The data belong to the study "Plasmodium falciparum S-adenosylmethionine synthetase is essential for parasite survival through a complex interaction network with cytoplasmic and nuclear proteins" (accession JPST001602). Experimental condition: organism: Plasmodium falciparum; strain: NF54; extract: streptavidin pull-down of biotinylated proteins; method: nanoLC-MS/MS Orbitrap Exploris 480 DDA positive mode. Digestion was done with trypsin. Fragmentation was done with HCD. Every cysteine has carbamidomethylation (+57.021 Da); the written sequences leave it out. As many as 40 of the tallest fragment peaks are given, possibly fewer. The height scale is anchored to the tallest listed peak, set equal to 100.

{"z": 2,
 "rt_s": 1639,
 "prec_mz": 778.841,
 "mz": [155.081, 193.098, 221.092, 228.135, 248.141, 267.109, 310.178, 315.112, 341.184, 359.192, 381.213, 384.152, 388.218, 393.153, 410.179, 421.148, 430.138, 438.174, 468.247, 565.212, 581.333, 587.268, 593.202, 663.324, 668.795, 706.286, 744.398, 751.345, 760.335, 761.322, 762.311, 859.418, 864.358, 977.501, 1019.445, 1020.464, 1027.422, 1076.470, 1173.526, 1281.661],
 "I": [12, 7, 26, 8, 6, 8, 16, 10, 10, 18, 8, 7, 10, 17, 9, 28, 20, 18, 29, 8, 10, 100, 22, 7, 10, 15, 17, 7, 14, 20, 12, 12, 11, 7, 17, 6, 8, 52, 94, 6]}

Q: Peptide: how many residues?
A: It has 13 residues.

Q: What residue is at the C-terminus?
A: K, that is, lysine.

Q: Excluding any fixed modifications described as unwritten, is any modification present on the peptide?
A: No, none.

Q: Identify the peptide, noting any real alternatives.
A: YGYPGCDYISAYK
Reliability: confident, 99%

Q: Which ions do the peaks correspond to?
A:
- 310.178: y2
- 381.213: y3
- 468.247: y4
- 581.333: y5
- 744.398: y6
- 859.418: y7
- 1019.445: y8
- 1076.470: y9
- 1173.526: y10
- 587.268: y10²⁺
- 668.795: y11²⁺
- 221.092: b2
- 384.152: b3
- 193.098: a2
- 155.081: PG internal
- 315.112: PGC internal
- 430.138: PGCD internal
- 593.202: PGCDY internal
- 706.286: PGCDYI internal

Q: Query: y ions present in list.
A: y2, y3, y4, y5, y6, y7, y8, y9, y10 and y11.

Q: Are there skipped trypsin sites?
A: Missed cleavages: none.

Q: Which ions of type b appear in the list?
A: b2 and b3.

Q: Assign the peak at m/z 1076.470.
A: m/z: 1076.470 | Ion: y9 | Description: the last 9 residues (GCDYISAYK), charge 1+